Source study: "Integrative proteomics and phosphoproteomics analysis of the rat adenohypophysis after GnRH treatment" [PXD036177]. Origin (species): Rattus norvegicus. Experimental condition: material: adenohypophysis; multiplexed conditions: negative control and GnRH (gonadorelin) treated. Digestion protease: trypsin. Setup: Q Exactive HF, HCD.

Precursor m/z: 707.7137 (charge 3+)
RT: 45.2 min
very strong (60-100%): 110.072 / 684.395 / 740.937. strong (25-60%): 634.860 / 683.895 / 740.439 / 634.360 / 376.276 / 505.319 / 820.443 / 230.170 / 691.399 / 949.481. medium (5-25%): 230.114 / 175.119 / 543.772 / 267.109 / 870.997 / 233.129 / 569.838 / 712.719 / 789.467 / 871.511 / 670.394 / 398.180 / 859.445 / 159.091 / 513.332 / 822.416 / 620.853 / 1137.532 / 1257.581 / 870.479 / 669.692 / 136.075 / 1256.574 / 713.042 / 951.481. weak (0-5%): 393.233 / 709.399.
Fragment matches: 110.072 imm(H), 376.276 y1, 230.170 tag ion, 871.511 y5, 513.332 y2, 822.416 b5, 1137.532 b8, 136.075 imm(Y), 393.233 b1
Sequence: [TMT6plex]-YPATC[Carbamidomethyl]VTDIMLNHK[TMT6plex], probability 90%
PTMs: a TMT 6/10/11-plex tag on the N-terminus, carbamidomethylation on C5 and a TMT 6/10/11-plex tag on K14
Error: +1.3 ppm
Intensity explained: 25%
Backbone bonds with an ion: 6 of 13
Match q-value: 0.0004
Precursor neutral mass: 2120.119 Da
Order taken from the database: P2-C5, V6-D8, M10-N12